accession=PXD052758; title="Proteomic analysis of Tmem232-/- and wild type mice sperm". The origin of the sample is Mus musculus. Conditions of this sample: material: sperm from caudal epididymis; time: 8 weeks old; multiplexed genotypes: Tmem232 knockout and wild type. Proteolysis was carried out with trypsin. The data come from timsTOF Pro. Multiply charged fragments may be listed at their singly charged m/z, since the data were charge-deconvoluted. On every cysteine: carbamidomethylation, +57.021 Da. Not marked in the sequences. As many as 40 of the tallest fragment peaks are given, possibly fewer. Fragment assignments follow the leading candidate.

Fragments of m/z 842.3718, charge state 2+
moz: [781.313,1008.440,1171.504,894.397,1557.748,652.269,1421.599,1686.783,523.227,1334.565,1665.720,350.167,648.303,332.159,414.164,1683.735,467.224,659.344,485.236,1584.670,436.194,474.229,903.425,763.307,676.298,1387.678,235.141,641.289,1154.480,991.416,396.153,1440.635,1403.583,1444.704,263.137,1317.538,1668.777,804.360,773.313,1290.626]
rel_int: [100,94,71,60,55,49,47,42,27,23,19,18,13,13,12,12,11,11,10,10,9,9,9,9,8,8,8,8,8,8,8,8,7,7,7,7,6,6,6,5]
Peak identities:
a2 235.141
b2 263.137
b3-H2O 332.159
b3 350.167
int YSY-H2O 396.153
int YSY 414.164
y3 436.194
y4 523.227
a5 648.303
y5 652.269
b5 676.298
y6-H2O 763.307
b6-NH3 773.313
y6 781.313
y7 894.397
b7 903.425
y8-NH3 991.416
y8 1008.440
y9-NH3 1154.480
y9 1171.504
y10-NH3 1317.538
y10 1334.565
y11-H2O 1403.583
y11 1421.599
y12 1584.670
prec 1683.735
Ranking:
  VYSYYNLEESCTR 0.99
Modifications: only the fixed ones
Theoretical neutral mass: 1682.7246 Da
Precursor mass error: +2.6 ppm
Protein match: Complement C3 (C3, P01027)
Position in protein: 1479-1491
Protein's organism: Mus musculus
Measured neutral mass: 1682.729 Da
Stretches of unproven order: C11-R13